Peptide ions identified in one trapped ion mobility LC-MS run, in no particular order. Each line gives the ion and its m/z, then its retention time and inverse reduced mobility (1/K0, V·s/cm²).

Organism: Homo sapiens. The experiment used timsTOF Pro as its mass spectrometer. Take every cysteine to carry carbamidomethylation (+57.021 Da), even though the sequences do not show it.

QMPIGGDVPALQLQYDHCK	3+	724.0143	64.3	0.995
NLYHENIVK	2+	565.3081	28.5	0.899
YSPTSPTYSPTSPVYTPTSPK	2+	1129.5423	52.7	1.235
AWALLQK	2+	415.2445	49.4	0.780
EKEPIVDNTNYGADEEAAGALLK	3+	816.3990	61.6	0.949
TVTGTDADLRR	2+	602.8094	12.6	0.914
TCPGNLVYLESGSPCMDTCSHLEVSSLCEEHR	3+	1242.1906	66.8	1.231
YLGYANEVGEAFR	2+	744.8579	61.3	1.030
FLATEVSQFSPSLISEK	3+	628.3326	71.2	0.853
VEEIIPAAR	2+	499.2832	40.1	0.833
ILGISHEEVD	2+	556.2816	45.6	0.880
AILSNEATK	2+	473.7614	23.3	0.817
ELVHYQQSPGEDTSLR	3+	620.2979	38.7	0.878
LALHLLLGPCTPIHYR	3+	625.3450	68.1	0.898
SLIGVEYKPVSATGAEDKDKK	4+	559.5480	37.8	0.831
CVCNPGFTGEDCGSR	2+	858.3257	33.0	1.036
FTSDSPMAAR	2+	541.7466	28.8	0.860
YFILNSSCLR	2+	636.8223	61.2	0.954
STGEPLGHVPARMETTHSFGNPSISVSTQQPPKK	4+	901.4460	52.4	1.107
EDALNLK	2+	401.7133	29.9	0.773
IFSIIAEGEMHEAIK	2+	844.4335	64.5	1.160
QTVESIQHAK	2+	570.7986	14.8	0.895
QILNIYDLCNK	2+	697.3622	65.0	1.002
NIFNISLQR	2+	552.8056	65.0	0.895
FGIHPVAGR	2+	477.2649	29.7	0.823
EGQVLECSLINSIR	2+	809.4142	69.0	1.060